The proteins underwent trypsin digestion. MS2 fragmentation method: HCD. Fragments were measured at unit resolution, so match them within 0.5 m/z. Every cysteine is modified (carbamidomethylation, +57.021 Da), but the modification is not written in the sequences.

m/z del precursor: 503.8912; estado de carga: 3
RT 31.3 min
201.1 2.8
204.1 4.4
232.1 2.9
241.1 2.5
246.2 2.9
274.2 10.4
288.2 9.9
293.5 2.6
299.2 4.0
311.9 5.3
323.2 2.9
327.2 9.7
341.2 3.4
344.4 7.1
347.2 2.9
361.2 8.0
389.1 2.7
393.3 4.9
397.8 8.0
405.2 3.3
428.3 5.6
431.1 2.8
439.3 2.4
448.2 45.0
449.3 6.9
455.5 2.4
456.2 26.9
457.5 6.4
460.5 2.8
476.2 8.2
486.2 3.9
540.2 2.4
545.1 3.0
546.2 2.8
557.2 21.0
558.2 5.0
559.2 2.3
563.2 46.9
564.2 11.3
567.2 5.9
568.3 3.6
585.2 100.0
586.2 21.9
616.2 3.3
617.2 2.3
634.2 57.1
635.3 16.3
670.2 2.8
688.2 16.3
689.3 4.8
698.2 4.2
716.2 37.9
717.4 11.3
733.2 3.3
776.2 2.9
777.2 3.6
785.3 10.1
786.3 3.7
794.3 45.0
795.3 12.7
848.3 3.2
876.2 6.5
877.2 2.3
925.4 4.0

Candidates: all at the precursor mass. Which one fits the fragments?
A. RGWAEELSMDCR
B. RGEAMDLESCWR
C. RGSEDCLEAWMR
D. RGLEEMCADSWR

It is D, RGLEEMCADSWR. Counting the matched b and y ions gives 2 for A, 2 for B, 4 for C and 13 for D.

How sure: 0.99
Fragment annotation: a3 299.2; b3 327.2; y2 361.2; y6^2 397.8; y3-NH3 431.1; y3 448.2; y3 M+1 449.3; b4 456.2; a5 557.2; y4 563.2; y4 M+1 564.2; b5-H2O 567.2; b5 585.2; b5 M+1 586.2; y5-H2O 616.2; y5 634.2; y5 M+1 635.3; b6 716.2; b6 M+1 717.4; y6 794.3; y6 M+1 795.3; b7 876.2; b7 M+1 877.2; y7 925.4